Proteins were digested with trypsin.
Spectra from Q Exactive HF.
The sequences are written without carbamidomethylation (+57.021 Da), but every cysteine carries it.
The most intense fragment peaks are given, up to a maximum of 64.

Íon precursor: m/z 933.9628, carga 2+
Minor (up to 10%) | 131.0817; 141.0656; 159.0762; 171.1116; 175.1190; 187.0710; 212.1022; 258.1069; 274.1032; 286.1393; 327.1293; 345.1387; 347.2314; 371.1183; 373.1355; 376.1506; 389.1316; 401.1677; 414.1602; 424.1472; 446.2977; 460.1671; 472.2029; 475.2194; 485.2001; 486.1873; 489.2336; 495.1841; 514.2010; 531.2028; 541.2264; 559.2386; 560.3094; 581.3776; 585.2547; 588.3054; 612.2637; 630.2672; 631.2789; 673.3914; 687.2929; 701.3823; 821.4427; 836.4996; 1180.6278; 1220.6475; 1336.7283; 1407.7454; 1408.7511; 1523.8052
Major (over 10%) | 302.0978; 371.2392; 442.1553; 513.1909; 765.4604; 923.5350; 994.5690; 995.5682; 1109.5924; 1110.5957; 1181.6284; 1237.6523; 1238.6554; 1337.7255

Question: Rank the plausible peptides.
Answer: ASADDAVGADASAPSPIPVR
Assignment confidence: 99%

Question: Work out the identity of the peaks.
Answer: y1 (175.1190); y3 (371.2392); y5 (581.3776); y7 (765.4604); y8 (836.4996); y9 (923.5350); y10 (994.5690); y11 (1109.5924); y12 (1180.6278); y13 (1237.6523); y14 (1336.7283); y15 (1407.7454); b2 (159.0762); b4 (345.1387); b5 (460.1671); b6 (531.2028); b7 (630.2672); b8 (687.2929); b2-H2O (141.0656); b3-H2O (212.1022); b4-H2O (327.1293); b5-H2O (442.1553); b6-H2O (513.1909); b7-H2O (612.2637); a2 (131.0817); internal-AV (171.1116); internal-AD (187.0710); internal-ADA (258.1069); internal-SAD (274.1032); internal-DAV (286.1393); internal-ADD (302.0978); internal-ADDA (373.1355); internal-SADD (389.1316); internal-DDAV (401.1677); y10 iso1 (995.5682)

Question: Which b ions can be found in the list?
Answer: b2, b4, b5, b6, b7 and b8.